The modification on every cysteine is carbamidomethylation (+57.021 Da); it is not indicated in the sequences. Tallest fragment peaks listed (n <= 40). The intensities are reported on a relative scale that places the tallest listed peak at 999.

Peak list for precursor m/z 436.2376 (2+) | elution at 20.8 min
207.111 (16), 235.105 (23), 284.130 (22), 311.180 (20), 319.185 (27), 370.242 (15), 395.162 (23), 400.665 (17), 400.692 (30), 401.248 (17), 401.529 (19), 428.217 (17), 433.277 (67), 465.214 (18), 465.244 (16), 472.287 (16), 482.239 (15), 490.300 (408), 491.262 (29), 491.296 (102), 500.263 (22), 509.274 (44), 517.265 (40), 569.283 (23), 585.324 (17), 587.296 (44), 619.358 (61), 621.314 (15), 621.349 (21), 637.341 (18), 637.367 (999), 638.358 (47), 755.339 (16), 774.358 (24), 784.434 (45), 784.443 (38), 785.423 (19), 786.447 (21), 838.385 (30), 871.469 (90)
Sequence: SFFGGTKK
Certainty: 99%
Other contenders: none
Mods: none; Calculated mass: 870.4600 Da; Matched intensity: 69%; Bond coverage: 4 of 7
Fragment matches: 207.11 = a2, 235.11 = b2, 319.19 = y6++, 433.28 = y4, 472.29 = y5-H2O, 490.30 = y5, 619.36 = y6-H2O, 637.37 = y6, 784.43 = y7, 871.47 = prec

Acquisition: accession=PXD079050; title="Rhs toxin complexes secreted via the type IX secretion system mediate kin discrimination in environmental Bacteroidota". The sample under study is from Chryseobacterium nematophagum. Conditions of this sample: material: culture supernatant (secreted proteins); genotype: wild type; time: overnight culture; extract: TCA precipitation. Enzyme: trypsin. Mass spectrometer: timsTOF HT.